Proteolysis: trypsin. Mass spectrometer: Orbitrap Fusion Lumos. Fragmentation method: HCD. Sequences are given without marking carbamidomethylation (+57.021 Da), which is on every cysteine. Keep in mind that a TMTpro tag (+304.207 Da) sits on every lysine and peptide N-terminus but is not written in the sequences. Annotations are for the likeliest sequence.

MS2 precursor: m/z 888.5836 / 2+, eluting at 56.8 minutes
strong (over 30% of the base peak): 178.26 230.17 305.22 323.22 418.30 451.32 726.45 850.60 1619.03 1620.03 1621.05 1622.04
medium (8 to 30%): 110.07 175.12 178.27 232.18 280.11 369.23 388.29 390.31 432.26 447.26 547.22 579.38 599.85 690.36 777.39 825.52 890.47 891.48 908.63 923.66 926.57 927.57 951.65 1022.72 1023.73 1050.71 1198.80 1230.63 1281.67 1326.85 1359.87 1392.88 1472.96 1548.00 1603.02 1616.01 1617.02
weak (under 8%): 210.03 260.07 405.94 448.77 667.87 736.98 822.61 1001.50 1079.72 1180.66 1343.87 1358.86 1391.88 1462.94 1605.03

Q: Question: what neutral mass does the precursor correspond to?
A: It is 1775.153 Da, since (m/z − 1.00728) × 2 gives that value.

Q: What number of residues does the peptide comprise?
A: Number of residues: 7.

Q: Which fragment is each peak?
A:
451.32: y1
579.38: y2
726.45: y3
825.52: y4
926.57: y5
1358.86: y6
418.30: b1
850.60: b2
951.65: b3
1050.71: b4
390.31: a1
822.61: a2
923.66: a3
1022.72: a4
305.22: tag ion
1023.73: a4 iso1

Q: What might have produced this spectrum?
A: LKTVFQK
Confidence: secure
Could also be: nothing close

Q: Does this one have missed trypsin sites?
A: 1 in total, after K2.

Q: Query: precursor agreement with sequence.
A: Calc. m/z 888.5818, error +2.0 ppm.

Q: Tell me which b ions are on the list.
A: b1, b2, b3 and b4.